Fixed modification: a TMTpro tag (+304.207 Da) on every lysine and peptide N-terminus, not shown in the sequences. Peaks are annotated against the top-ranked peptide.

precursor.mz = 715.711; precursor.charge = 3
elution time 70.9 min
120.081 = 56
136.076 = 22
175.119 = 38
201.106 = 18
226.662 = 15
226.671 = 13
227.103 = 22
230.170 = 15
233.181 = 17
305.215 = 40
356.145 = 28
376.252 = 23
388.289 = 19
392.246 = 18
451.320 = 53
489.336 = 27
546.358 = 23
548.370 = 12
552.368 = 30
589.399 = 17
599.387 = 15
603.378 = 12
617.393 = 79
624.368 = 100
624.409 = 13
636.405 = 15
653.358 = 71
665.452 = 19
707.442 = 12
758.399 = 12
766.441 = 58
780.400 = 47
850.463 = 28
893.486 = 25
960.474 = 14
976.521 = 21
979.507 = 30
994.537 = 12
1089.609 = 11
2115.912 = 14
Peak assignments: 175.119: y1 | 758.399: y7 | 960.474: y9 | 376.252: b1 | 489.336: b2 | 636.405: b3 | 707.442: b4 | 120.081: imm(F) | 305.215: whole tag
Match: ALFATETFAMGINMPAR - good, 90%
Modified residues: only the fixed ones
Formula: C90[13C]7H154N22[15N]2O26S2
Intensity explained: 21%
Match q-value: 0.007
Protein: Exosome RNA helicase MTR4 (MTREX, P42285)
Residues: 478-494
Protein's organism: Homo sapiens
Observed mass: 2144.111 Da

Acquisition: Species: Homo sapiens. Experimental condition: strain: LNCaP; material: nuclear lysate. The digest was prepared with trypsin. Instrument used: Orbitrap Exploris 480. Fragmentation used: HCD.